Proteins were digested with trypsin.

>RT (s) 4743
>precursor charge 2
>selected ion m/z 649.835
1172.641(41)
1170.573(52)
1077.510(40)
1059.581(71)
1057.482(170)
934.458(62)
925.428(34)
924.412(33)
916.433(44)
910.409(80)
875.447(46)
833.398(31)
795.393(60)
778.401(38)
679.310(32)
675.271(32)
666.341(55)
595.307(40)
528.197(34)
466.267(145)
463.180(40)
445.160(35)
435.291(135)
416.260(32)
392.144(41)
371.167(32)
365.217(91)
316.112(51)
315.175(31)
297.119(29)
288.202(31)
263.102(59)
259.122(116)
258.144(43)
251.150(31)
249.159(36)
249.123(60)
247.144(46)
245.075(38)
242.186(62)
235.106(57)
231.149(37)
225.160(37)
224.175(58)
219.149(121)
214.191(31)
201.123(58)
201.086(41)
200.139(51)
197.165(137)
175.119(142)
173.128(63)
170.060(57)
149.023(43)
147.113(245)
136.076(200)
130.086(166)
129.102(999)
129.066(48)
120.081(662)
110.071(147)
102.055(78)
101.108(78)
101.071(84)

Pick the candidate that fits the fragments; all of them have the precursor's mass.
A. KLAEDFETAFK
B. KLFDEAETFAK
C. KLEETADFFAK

Answer: B

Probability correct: 0.99
Peak identities: [(101.108, "a1+"), (102.055, "imm(E)"), (120.081, "imm(F)"), (129.102, "y1-H2O+"), (130.086, "y1-NH3+"), (147.113, "y1+"), (200.139, "y2-H2O+"), (201.123, "y2-NH3+"), (214.191, "a2+"), (224.175, "b2-H2O+"), (225.160, "b2-NH3+"), (242.186, "b2+"), (316.112, "int DEA"), (365.217, "y3+"), (392.144, "int FDE"), (463.180, "int FDEA"), (466.267, "y4+"), (595.307, "y5+"), (666.341, "y6+"), (795.393, "y7+"), (833.398, "b7+"), (910.409, "y8+"), (916.433, "b8-H2O+"), (934.458, "b8+"), (1057.482, "y9+"), (1170.573, "y10+")]